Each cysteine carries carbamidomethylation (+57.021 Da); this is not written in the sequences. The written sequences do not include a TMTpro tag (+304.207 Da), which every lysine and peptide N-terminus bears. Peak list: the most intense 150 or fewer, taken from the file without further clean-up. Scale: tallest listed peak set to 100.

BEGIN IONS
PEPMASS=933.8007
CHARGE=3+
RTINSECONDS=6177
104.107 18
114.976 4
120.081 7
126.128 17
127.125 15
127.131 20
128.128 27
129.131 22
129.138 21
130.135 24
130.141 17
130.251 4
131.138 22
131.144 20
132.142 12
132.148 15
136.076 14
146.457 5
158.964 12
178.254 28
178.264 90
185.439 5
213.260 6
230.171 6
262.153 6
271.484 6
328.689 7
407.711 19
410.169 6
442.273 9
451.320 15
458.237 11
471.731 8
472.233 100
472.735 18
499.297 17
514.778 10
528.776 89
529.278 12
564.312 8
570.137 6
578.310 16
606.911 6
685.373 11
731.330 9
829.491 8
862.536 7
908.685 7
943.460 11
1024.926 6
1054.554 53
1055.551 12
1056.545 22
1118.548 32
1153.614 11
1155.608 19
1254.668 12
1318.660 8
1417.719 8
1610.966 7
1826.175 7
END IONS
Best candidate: HGWEELVYYTVPLIQEM[Oxidation]ESR 90%
Modified residues: oxidation on M17
Intensity explained: 69%
Bond coverage: 9 of 19
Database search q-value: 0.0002
Taxon: Mus musculus
Measured neutral mass: 2798.380 Da
Residues whose order the peaks leave open: Y8-V11, P12-E18, S19-R20
Matched peaks: 262.153 = y(2) +SR, 1118.548 = y(9), 442.273 = b(1) +H, 499.297 = b(2) +G, 685.373 = b(3) +W, 407.711 = b(4)^2+ +E, 943.460 = b(5) +E, 472.233 = b(5)^2+, 1056.545 = b(6) +L, 528.776 = b(6)^2+, 1155.608 = b(7) +V, 578.310 = b(7)^2+, 731.330 = y(6)-CH4SO, 1054.554 = y(9)-CH4SO, 1153.614 = y(10)-CH4SO, 1254.668 = y(11)-CH4SO, 136.076 = imm Y, 126.128 = reporter ion, 127.125 = reporter ion, 127.131 = reporter ion, 128.128 = reporter ion, 129.131 = reporter ion, 129.138 = reporter ion, 130.135 = reporter ion, 130.141 = reporter ion, 131.138 = reporter ion, 131.144 = reporter ion, 132.142 = reporter ion, 132.148 = reporter ion, 472.735 = b(5)^2+ isotope, 529.278 = b(6)^2+ isotope, 1055.551 = y(9)-CH4SO isotope

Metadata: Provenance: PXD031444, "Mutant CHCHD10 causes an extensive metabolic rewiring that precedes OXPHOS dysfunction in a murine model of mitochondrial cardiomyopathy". The sample was taken from Mus musculus. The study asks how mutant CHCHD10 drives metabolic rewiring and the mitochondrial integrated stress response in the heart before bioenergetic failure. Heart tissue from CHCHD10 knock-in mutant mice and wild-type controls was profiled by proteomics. Experimental condition: material: heart. Proteins were digested with trypsin. Spectra were recorded on Orbitrap Fusion Lumos using HCD fragmentation.